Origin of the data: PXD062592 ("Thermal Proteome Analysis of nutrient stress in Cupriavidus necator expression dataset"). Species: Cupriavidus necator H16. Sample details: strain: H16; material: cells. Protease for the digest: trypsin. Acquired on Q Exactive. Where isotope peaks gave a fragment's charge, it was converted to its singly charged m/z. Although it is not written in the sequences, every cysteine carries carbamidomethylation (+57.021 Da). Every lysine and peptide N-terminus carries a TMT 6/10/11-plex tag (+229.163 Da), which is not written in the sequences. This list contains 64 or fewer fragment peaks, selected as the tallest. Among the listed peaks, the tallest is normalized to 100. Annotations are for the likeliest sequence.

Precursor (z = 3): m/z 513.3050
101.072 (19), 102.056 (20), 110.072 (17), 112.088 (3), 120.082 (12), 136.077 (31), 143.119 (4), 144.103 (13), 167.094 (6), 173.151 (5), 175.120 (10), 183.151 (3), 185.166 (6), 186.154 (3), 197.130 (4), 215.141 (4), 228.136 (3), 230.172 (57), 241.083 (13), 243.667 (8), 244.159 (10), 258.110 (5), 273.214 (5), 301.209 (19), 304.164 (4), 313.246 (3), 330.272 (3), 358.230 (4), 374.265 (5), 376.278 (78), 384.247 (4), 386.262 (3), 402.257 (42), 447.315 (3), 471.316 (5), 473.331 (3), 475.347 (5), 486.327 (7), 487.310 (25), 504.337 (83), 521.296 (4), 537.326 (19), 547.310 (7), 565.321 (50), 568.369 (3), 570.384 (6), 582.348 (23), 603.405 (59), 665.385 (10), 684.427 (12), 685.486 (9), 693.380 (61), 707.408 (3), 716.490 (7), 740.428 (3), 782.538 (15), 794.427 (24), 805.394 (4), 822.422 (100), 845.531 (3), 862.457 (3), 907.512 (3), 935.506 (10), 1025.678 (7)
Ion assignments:
- Q immonium, 101.072
- E immonium, 102.056
- Y immonium, 136.077
- internal VQ, 228.136
- intact tag, 230.172
- y2-17^2+, 244.159
- internal QE, 258.110
- a1, 273.214
- b1, 301.209
- a2, 374.265
- y1, 376.278
- b2-18, 384.247
- b2, 402.257
- y2-18, 486.327
- y2-17, 487.310
- y2, 504.337
- a3, 537.326
- b3-18, 547.310
- b3, 565.321
- y3, 603.405
- a4, 665.385
- b4, 693.380
- y4, 716.490
- a5, 794.427
- b5-17, 805.394
- b5, 822.422
- y5, 845.531
- a6, 907.512
- b6, 935.506
ID: ATYQEIVQK, 0.99
Molecular formula: C64[13C]8H118N14[15N]2O20 | Calculated monoisotopic mass: 1536.8917 Da | Precursor error: +0.9 ppm | Backbone bonds with an ion: 8 of 8 | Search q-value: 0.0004 | Measured neutral mass: 1536.893 Da | Residues the ladder does not order: none